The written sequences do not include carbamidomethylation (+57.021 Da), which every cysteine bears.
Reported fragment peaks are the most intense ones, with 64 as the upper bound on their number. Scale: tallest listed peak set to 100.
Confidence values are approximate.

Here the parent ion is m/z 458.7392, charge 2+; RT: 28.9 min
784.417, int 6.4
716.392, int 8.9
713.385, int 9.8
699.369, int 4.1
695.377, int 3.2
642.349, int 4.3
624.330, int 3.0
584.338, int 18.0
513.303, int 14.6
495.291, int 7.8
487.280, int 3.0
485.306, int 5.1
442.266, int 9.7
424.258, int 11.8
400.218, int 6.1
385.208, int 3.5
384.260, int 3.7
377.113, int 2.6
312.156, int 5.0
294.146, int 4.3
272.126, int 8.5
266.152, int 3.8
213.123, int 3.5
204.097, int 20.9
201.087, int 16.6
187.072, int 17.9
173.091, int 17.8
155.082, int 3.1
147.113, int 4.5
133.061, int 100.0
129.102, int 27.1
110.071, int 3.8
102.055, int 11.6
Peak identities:
  133.061 y1
  204.097 y2
  716.392 y7
  201.087 b2
  442.266 b4
  513.303 b5
  584.338 b6
  713.385 b7
  784.417 b8
  187.072 y2-NH3
  699.369 y7-NH3
  312.156 b3-NH3
  424.258 b4-H2O
  213.123 b4-NH3++
  495.291 b5-H2O
  695.377 b7-H2O
  173.091 a2
  485.306 a5
  272.126 int. AAE
  384.260 int. KLAA
  385.208 int. LAAE
  102.055 imm. E
Candidates:
* AEKLAAEAN, probability 0.99
PTMs: none
Calculated mass: 915.4662 Da
Precursor mass error: -2.5 ppm
Share of listed intensity explained: 82%
Bond coverage: 6 of 8
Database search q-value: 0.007
Measured neutral mass: 915.464 Da

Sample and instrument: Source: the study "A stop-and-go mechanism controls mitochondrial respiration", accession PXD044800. The analysed material came from Saccharomyces cerevisiae. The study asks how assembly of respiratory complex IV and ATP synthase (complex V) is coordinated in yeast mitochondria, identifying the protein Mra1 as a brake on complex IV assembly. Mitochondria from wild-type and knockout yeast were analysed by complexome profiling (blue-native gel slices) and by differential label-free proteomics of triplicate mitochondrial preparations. Experimental condition: material: mitochondria. The protease used was trypsin. Recorded on Orbitrap Exploris 480.